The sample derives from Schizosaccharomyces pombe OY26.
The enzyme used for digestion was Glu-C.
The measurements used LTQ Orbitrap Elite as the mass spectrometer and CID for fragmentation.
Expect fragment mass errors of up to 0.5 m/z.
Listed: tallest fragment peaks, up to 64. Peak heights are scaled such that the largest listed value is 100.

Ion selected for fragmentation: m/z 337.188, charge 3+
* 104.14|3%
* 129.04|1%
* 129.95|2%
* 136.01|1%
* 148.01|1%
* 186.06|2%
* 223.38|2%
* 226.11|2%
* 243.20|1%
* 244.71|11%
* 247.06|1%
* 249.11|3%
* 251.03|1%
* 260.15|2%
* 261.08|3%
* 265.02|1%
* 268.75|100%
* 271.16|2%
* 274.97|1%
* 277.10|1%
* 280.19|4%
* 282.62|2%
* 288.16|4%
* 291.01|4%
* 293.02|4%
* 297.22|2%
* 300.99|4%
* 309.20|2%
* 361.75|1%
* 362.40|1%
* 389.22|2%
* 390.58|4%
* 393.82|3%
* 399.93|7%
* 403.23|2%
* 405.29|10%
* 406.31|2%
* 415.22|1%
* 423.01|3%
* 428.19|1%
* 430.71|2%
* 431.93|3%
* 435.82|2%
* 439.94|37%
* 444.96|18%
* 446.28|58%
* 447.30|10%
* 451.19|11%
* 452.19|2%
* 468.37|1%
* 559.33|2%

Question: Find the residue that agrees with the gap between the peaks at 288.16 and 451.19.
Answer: The distance between the peaks is 163.03, which fits the residue mass of tyrosine (Y), 163.06.

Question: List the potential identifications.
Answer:
1. MRYIGKLE | 99%

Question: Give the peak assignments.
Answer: 261.08 y2; 446.28 y4; 280.19 y5 2+; 439.94 y7 2+; 288.16 b2; 451.19 b3; 244.71 b6-H2O 3+; 260.15 a2; 447.30 y4 M+1; 452.19 b3 M+1

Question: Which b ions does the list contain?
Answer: b2 and b3.

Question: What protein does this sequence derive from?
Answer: FK506-binding protein 39 kDa (fkbp39, O74191), residues 280 to 287.

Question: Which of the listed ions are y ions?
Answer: y2, y4, y5 and y7.